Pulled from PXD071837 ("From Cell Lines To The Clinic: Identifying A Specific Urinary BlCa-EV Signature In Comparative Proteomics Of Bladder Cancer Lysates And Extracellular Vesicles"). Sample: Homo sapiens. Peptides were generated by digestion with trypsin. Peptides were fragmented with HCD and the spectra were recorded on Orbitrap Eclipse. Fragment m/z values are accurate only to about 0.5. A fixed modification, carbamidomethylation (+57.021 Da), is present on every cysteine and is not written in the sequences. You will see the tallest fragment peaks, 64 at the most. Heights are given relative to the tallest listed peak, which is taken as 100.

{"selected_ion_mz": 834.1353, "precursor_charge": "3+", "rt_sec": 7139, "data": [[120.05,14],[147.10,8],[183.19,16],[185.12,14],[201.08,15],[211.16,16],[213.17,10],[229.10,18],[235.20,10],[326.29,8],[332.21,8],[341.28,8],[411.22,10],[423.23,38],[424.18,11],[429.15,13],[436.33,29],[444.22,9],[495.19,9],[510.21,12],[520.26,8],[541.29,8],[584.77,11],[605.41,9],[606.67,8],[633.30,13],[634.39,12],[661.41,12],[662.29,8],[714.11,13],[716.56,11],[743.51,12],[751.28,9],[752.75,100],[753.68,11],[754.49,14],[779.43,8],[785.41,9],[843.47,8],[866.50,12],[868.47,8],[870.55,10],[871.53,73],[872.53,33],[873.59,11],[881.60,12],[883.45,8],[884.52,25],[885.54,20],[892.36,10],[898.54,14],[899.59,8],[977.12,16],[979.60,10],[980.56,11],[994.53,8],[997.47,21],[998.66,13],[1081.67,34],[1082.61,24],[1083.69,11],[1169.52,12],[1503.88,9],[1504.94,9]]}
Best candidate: DLVTVEQVLPPVEPIPLGELSQK
Certainty: 0.90
Mods: none
Theoretical neutral mass: 2499.3836 Da
Precursor error: +0.2 ppm
Intensity explained: 55%
Source protein: Protein FAM83F (FAM83F, Q8NEG4)
Peak identities:
y(1) 147.10
a(2) 201.08
b(2)-H2O 211.16
b(2) 229.10
b(4)-H2O 411.22
b(4) 429.15
y(8)^2+ 436.33
b(5)-H2O 510.21
y(10)^2+ 541.29
y(6) 661.41
y(14)-H2O^2+ 743.51
y(14)^2+ 752.75
b(7) 785.41
b(8)-H2O 866.50
y(8) 871.53
y(8) isotope 872.53
b(8) 884.52
b(9)-H2O 979.60
b(9)-NH3 980.56
b(9) 997.47
b(9) isotope 998.66
y(10) 1081.67
y(10) isotope 1082.61
y(14) 1503.88
y(14) isotope 1504.94